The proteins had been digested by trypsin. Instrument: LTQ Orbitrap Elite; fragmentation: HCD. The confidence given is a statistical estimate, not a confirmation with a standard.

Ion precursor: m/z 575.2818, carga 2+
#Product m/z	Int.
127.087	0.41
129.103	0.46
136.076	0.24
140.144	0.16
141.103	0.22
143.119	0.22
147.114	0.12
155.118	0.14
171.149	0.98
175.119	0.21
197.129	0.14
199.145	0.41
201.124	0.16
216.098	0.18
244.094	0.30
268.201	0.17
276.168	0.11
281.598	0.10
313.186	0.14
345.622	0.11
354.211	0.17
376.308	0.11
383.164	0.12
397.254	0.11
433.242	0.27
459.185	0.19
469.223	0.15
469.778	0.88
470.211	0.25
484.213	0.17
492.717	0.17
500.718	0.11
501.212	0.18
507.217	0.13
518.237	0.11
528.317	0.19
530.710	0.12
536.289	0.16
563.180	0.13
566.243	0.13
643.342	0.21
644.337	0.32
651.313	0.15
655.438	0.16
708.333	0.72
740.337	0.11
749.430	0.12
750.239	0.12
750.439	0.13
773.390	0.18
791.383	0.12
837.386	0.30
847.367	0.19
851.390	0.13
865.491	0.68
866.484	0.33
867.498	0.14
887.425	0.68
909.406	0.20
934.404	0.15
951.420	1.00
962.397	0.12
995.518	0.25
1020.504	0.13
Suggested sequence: VVNEGDIM(ox)TR [99%]
PTMs: oxidation on M8
Mass error: -0.5 ppm
Share of listed intensity explained: 35%
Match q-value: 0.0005
Marked peaks: 171.149 -> a2; 175.119 -> y1; 199.145 -> b2; 276.168 -> y2; 313.186 -> b3; 536.289 -> y4; 644.337 -> y6-CH4SO; 651.313 -> y5; 708.333 -> y6; 837.386 -> y7; 887.425 -> y8-CH4SO; 934.404 -> y8-NH3; 951.420 -> y8